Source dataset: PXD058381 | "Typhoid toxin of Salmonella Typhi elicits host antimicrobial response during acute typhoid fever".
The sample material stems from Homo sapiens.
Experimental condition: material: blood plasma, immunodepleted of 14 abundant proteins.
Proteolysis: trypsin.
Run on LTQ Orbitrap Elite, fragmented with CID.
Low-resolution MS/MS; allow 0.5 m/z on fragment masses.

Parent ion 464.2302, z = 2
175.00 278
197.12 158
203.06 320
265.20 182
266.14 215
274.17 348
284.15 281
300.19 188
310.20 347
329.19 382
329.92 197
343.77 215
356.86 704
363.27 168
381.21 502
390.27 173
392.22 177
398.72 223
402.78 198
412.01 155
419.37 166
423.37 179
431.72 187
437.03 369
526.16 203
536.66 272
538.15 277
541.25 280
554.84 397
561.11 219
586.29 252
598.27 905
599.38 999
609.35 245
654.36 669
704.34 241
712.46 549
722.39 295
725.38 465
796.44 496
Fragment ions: [(284.15, "y2 +HK"), (381.21, "y3 +P"), (541.25, "y4 +C[+57.0215]"), (654.36, "y5 +L"), (725.38, "y6 +A"), (796.44, "y7 +A"), (398.72, "y7 2+"), (203.06, "b2 +MA"), (274.17, "b3 +A"), (266.14, "y2-H2O"), (175.00, "a2"), (363.27, "y6 2+ or y3-H2O")]
Possible sequences:
* MAALC[+57.0215]PHK: 99%
Mods: carbamidomethylation on C5
Cleavages seen: 6 of 7
Observed mass: 926.446 Da
Order not shown by the fragments: H7-K8